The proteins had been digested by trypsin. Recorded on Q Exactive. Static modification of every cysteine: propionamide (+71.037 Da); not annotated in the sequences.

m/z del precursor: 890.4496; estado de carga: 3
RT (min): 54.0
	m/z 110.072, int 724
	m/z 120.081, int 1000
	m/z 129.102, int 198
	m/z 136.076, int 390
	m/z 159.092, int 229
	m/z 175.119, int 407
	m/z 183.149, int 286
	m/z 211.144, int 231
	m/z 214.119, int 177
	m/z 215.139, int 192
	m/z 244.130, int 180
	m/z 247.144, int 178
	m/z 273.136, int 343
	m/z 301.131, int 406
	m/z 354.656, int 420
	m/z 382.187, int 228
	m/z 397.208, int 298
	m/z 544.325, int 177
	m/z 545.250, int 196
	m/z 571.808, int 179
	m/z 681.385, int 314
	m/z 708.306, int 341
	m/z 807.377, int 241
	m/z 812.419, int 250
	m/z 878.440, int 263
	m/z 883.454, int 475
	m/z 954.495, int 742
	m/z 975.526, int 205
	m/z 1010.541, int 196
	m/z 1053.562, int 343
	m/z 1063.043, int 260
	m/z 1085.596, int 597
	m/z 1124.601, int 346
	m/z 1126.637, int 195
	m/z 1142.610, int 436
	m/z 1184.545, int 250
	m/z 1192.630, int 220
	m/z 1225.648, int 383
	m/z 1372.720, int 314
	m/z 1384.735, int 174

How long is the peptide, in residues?
The peptide has 23 residues.

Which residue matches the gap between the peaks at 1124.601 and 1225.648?
Observed 101.047, residue mass 101.048, matched to threonine (T).

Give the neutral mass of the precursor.
2668.327 Da [(m/z − 1.00728) × 3].

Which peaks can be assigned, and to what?
y1 +R = 175.119, y4 +QQL = 544.325, y5 +H = 681.385, y6 +M = 812.419, y7 +A = 883.454, y8 +A = 954.495, y9 +V = 1053.562, y10 +A = 1124.601, y11 +T = 1225.648, y12 +F = 1372.720, y19(2+) = 1063.043, b3 +FPH = 382.187, b4 +Y = 545.250, b10 = 1184.545, int. PL-28 = 183.149, int. PL = 211.144, int. HY-28 = 273.136, int. HY = 301.131, Imm-H = 110.072, Imm-F = 120.081, Imm-Y = 136.076

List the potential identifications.
FPHYPLEADNIFTAVAAMHQQLR
Match probability: 0.99

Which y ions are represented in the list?
y1, y4, y5, y6, y7, y8, y9, y10, y11, y12 and y19.